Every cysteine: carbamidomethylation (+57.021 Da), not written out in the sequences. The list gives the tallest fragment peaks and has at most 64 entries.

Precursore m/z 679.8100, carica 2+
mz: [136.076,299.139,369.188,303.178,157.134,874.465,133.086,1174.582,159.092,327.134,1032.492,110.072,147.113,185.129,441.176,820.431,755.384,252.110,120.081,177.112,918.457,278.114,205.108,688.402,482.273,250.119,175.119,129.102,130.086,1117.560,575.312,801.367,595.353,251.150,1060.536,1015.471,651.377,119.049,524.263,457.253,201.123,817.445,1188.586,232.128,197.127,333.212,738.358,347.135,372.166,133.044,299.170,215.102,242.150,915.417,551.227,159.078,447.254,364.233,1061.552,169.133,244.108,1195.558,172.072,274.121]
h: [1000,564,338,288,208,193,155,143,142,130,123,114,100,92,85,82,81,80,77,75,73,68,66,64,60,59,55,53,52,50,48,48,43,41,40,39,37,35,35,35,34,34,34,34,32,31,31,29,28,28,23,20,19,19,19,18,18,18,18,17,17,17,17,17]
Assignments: 110.072 (imm. H), 133.044 (imm. C(cam)), 136.076 (imm. Y), 215.102 (y2-NH3), 232.128 (y2), 250.119 (YN-CO internal), 251.150 (IH internal), 252.110 (HN internal), 274.121 (CL internal), 278.114 (YN internal), 299.139 (a2), 327.134 (b2), 364.233 (LIH internal), 369.188 (y3), 441.176 (b3), 482.273 (y4), 524.263 (CLIH internal), 551.227 (NYCL internal), 595.353 (y5), 738.358 (y6-NH3), 755.384 (y6), 918.457 (y7), 1015.471 (y8-NH3), 1032.492 (y8), 1195.558 (y9)
Best match: YYNYCLIHNV
Confidence in the match: very likely
Chemical formula: C63H87N15O17S
Calculated monoisotopic mass: 1357.6125 Da
Precursor mass error: -5.2 ppm
Intensity explained: 55%
Backbone bonds with an ion: 8 of 9
Measured neutral mass: 1357.605 Da
Stretches of unproven order: N9-V10

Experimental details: The sample material stems from Homo sapiens. Sample conditions: strain: HEK293T; material: cells; method: Q Exactive, data-dependent MS/MS. The spectra were recorded with HCD fragmentation.